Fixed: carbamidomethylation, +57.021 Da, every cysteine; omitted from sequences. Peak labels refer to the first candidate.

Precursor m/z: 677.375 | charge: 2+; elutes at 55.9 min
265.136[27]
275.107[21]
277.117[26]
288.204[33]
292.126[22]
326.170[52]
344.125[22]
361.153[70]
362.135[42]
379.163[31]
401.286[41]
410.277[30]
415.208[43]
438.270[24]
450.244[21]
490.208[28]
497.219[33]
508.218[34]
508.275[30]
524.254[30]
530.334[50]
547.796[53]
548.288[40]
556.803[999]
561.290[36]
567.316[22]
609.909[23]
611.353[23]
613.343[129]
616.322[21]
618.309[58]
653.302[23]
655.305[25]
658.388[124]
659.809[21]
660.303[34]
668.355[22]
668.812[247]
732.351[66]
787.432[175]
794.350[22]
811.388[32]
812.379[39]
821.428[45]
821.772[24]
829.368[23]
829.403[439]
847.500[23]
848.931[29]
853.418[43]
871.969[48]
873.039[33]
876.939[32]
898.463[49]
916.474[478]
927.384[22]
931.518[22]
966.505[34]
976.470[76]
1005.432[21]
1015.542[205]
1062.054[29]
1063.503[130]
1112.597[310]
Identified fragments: 288.204 y2, 401.286 y3, 530.334 y4, 658.388 y5, 787.432 y6, 916.474 y7, 1015.542 y8, 508.275 y8^2, 1112.597 y9, 556.803 y9^2, 613.343 y10^2, 438.270 b5, 567.316 b6, 898.463 y7-H2O, 547.796 y9-H2O^2, 548.288 y9-NH3^2, 410.277 a5, 326.170 internal PVE
Suggested sequence: AGLPVEEQELLR
Confidence: 0.99
Next best: none
Elemental formula: C59H100N16O20 | Monoisotopic mass: 1352.7300 Da | Matched intensity: 56% | Bonds covered: 9 of 11 | Observed mass: 1352.735 Da | Residues the ladder does not order: A1-G2, L11-R12

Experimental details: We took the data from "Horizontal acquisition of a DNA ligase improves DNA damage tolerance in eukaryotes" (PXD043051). Taxon: Adineta vaga. Conditions of this sample: material: whole animal soluble protein extract. The protein sample was treated with trypsin for digestion. Source instrument: timsTOF Pro.